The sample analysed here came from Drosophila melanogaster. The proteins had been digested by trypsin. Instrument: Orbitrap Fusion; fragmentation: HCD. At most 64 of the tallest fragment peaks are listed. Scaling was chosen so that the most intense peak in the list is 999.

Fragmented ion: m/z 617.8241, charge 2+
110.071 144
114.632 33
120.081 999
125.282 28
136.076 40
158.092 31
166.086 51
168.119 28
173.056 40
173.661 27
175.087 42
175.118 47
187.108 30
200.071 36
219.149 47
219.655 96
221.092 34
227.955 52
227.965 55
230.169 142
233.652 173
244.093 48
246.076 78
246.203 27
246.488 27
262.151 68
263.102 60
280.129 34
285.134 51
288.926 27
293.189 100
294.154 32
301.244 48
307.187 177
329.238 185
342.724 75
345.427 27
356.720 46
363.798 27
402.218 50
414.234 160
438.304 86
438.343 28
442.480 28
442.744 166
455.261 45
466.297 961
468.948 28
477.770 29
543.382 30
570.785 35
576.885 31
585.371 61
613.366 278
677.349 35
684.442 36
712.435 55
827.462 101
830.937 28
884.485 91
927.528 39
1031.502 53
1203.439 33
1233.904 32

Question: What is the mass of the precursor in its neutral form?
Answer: By the relation M = (m/z − 1.00728) × 2, M is 1233.634 Da.

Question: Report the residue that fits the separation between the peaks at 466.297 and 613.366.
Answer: A difference of 147.069 is observed; it matches phenylalanine (F), residue mass 147.068.

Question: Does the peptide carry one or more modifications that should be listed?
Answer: Yes, as follows: a TMT 6/10/11-plex tag on the N-terminus.

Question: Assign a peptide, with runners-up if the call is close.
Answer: [TMT6plex]-VHFVDGANF
P(correct): 0.99

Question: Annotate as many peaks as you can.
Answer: [(110.071, "imm H"), (120.081, "imm F"), (166.086, "y1"), (173.056, "DG internal"), (230.169, "cleaved tag"), (244.093, "DGA internal"), (263.102, "y2-NH3"), (280.129, "y2"), (285.134, "HF internal"), (301.244, "a1"), (329.238, "b1"), (356.720, "b4 2+"), (414.234, "b5 2+"), (438.304, "a2"), (442.744, "b6 2+"), (466.297, "b2"), (585.371, "a3"), (613.366, "b3"), (684.442, "a4"), (712.435, "b4"), (827.462, "b5"), (884.485, "b6")]

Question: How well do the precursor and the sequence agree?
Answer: The theoretical m/z is 617.8245, which gives an error of -0.7 ppm.

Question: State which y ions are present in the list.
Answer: y1 and y2.